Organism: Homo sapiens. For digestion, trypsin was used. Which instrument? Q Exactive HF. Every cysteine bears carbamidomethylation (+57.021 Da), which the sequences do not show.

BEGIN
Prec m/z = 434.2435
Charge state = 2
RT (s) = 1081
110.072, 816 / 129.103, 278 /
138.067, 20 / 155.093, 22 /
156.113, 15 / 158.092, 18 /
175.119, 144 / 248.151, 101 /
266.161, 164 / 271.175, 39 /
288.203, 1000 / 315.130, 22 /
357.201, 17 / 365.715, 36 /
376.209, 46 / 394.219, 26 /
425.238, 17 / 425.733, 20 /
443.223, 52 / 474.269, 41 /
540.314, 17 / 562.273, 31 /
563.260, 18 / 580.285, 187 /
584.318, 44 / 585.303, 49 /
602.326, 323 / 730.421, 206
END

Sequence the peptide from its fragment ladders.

The precursor has m/z 434.2435 and charge 2+, which gives a neutral mass of 866.472 Da.

y ions read from the C-terminal end; the starting point is water plus a proton (19.018):
y1 175.119: +156.101 = R
y2 288.203: +113.084 = L/I
y? 474.269: +186.066 = a gap, perhaps W, or A + D, or E + G
y? 602.326: +128.057 = Q
y? 730.421: +128.095 = K
Step from the last y ion to MH+: 137.06 = H

b series | from N-terminus | start H+ (1.007):
b2 266.161: +265.154 = a gap, perhaps H + K
b3 394.219: +128.058 = Q
b? 580.285: +186.066 = a gap, perhaps W, or A + D, or E + G
The last b ion falls 269.18 short of MH+ minus water, which corresponds to a gap, perhaps L/I + R

These steps get as far as HKQ[186.066 Da]LR, leaving the gaps open. I and L are not distinguished.

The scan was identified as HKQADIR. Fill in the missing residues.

- AD: calculated 186.064, observed 186.066
Its calculated mass is 866.472 Da, and the precursor gives 866.472.

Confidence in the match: 99%
Peak labels: 175.119 y1+, 288.203 y2+, 474.269 y4+, 602.326 y5+, 730.421 y6+, 365.715 y6++, 266.161 b2+, 394.219 b3+, 580.285 b5+, 158.092 y1-NH3+, 271.175 y2-NH3+, 584.318 y5-H2O+, 585.303 y5-NH3+, 357.201 y6-NH3++, 248.151 b2-H2O+, 376.209 b3-H2O+, 562.273 b5-H2O+, 563.260 b5-NH3+, 425.238 precursor-H2O++, 425.733 precursor-NH3++, 315.130 internal QAD, 443.223 internal KQAD, 110.072 imm H